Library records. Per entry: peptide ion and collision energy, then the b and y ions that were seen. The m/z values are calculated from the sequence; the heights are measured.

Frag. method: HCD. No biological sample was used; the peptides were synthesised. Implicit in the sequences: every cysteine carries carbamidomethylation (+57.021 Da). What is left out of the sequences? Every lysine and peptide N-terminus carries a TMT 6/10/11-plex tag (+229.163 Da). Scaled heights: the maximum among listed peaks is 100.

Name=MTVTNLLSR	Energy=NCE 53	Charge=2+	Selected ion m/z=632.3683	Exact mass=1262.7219
| mass/charge | Intensity | Ion |
| ----- | ----- | ----- |
| 175.1190 | 100 | y1 |
| 262.1510 | 22 | y2 |
| 361.2107 | 64 | b1 |
| 375.2350 | 7 | y3 |
| 462.2584 | 76 | b2 |
| 488.3191 | 5 | y4 |
| 561.3268 | 37 | b3 |
| 602.3621 | 3 | y5 |
| 662.3745 | 30 | b4 |
| 703.4097 | 3 | y6 |
| 776.4174 | 22 | b5 |
| 802.4781 | 2 | y7 |
| 889.5015 | 1 | b6 |
| 903.5258 | 2 | y8 |

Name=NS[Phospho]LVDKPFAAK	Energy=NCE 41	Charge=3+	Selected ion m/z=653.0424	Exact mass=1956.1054
| mass/charge | Intensity | Ion |
| ----- | ----- | ----- |
| 344.2131 | 36 | b1 |
| 376.2757 | 52 | y1 |
| 381.7392 | 3 | y5²⁺ |
| 447.3128 | 25 | y2 |
| 518.3500 | 26 | y3 |
| 560.3682 | 100 | y6²⁺ |
| 617.8817 | 10 | y7²⁺ |
| 665.4184 | 14 | y4 |
| 667.4158 | 9 | y8²⁺ |
| 723.9579 | 9 | y9²⁺ |
| 762.4711 | 57 | y5 |
| 838.3909 | 5 | b5 |

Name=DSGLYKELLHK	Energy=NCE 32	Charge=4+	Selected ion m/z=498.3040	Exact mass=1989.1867
| mass/charge | Intensity | Ion |
| ----- | ----- | ----- |
| 257.1710 | 73 | y2²⁺ |
| 313.7130 | 11 | y3²⁺ |
| 345.1971 | 2 | b1 |
| 370.2550 | 8 | y4²⁺ |
| 376.2757 | 52 | y1 |
| 432.2292 | 1 | b2 |
| 434.7763 | 1 | y5²⁺ |
| 463.6270 | 2 | y7³⁺ |
| 489.2506 | 16 | b3 |
| 513.3347 | 77 | y2 |
| 520.3289 | 1 | y9³⁺ |
| 538.9800 | 4 | b10³⁺ |
| 549.3395 | 3 | y10³⁺ |
| 561.8316 | 43 | b6²⁺ |
| 602.3347 | 30 | b4 |
| 626.3529 | 100 | b7²⁺ |
| 682.8950 | 81 | b8²⁺ |
| 694.9370 | 3 | y7²⁺ |
| 739.4370 | 56 | b9²⁺ |
| 765.3980 | 2 | b5 |
| 868.5453 | 2 | y5 |

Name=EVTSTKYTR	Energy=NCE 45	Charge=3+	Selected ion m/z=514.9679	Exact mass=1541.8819
| mass/charge | Intensity | Ion |
| ----- | ----- | ----- |
| 175.1190 | 100 | y1 |
| 276.1666 | 12 | y2 |
| 359.2128 | 91 | b1 |
| 398.7476 | 7 | y4²⁺ |
| 439.2299 | 11 | y3 |
| 449.2714 | 4 | y5²⁺ |
| 458.2812 | 62 | b2 |
| 492.7874 | 8 | y6²⁺ |
| 543.3113 | 9 | y7²⁺ |
| 552.8369 | 53 | b6²⁺ |
| 559.3289 | 27 | b3 |
| 592.8455 | 24 | y8²⁺ |
| 634.3685 | 6 | b7²⁺ |
| 646.3609 | 23 | b4 |
| 684.8924 | 13 | b8²⁺ |
| 747.4086 | 12 | b5 |
| 984.5676 | 9 | y6 |
| 1085.6152 | 9 | y7 |
| 1184.6836 | 10 | y8 |

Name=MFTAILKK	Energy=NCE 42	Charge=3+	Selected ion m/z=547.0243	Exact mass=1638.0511
| mass/charge | Intensity | Ion |
| ----- | ----- | ----- |
| 361.2107 | 63 | b1 |
| 367.2704 | 7 | y2²⁺ |
| 376.2757 | 100 | y1 |
| 423.8125 | 14 | y3²⁺ |
| 480.3545 | 13 | y4²⁺ |
| 508.2791 | 30 | b2 |
| 515.8730 | 14 | y5²⁺ |
| 566.3969 | 29 | y6²⁺ |
| 609.3268 | 32 | b3 |
| 632.3986 | 17 | b7²⁺ |
| 639.9311 | 43 | y7²⁺ |
| 680.3639 | 44 | b4 |
| 793.4479 | 35 | b5 |
| 846.6177 | 20 | y3 |
| 906.5320 | 13 | b6 |
| 959.7018 | 11 | y4 |
| 1030.7389 | 8 | y5 |
| 1131.7865 | 5 | y6 |

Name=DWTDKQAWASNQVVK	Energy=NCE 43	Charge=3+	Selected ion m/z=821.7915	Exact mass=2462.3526
| mass/charge | Intensity | Ion |
| ----- | ----- | ----- |
| 345.1971 | 100 | b1 |
| 376.2757 | 97 | y1 |
| 475.3441 | 73 | y2 |
| 531.2765 | 19 | b2 |
| 552.8081 | 17 | b5²⁺ |
| 574.4125 | 22 | y3 |
| 616.3535 | 4 | y9²⁺ |
| 616.8374 | 42 | b6²⁺ |
| 632.3242 | 14 | b3 |
| 652.3560 | 31 | b7²⁺ |
| 702.4711 | 7 | y4 |
| 745.3956 | 17 | b8²⁺ |
| 747.3511 | 71 | b4 |
| 780.9142 | 12 | b9²⁺ |
| 816.5141 | 4 | y5 |
| 881.4517 | 7 | b11²⁺ |
| 903.5461 | 8 | y6 |
| 974.5832 | 8 | y7 |
| 1104.6090 | 5 | b5 |
| 1160.6625 | 5 | y8 |
| 1231.6996 | 4 | y9 |
| 1232.6676 | 4 | b6 |

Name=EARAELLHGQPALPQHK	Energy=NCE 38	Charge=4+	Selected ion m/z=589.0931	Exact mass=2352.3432
| mass/charge | Intensity | Ion |
| ----- | ----- | ----- |
| 257.1710 | 26 | y2²⁺ |
| 293.6791 | 3 | b3²⁺ |
| 359.2128 | 12 | b1 |
| 369.7266 | 15 | y4²⁺ |
| 376.2757 | 93 | y1 |
| 383.8908 | 23 | b8³⁺ |
| 393.7190 | 36 | b5²⁺ |
| 402.2382 | 10 | y9³⁺ |
| 402.8979 | 17 | b9³⁺ |
| 430.2499 | 5 | b2 |
| 445.5841 | 47 | b10³⁺ |
| 450.2610 | 35 | b6²⁺ |
| 477.9351 | 2 | b11³⁺ |
| 506.8031 | 97 | b7²⁺ |
| 513.3347 | 90 | y2 |
| 523.3138 | 2 | y12³⁺ |
| 575.3325 | 46 | b8²⁺ |
| 586.3510 | 4 | b3 |
| 603.8433 | 96 | b9²⁺ |
| 614.3459 | 2 | b15³⁺ |
| 641.3932 | 13 | y3 |
| 667.8726 | 100 | b10²⁺ |
| 716.3989 | 9 | b11²⁺ |
| 738.4460 | 52 | y4 |
| 751.9175 | 10 | b12²⁺ |
| 786.4307 | 20 | b5 |
| 808.4595 | 2 | b13²⁺ |
| 851.5300 | 3 | y5 |
| 899.5148 | 17 | b6 |
| 1012.5989 | 27 | b7 |
| 1206.6792 | 6 | b9 |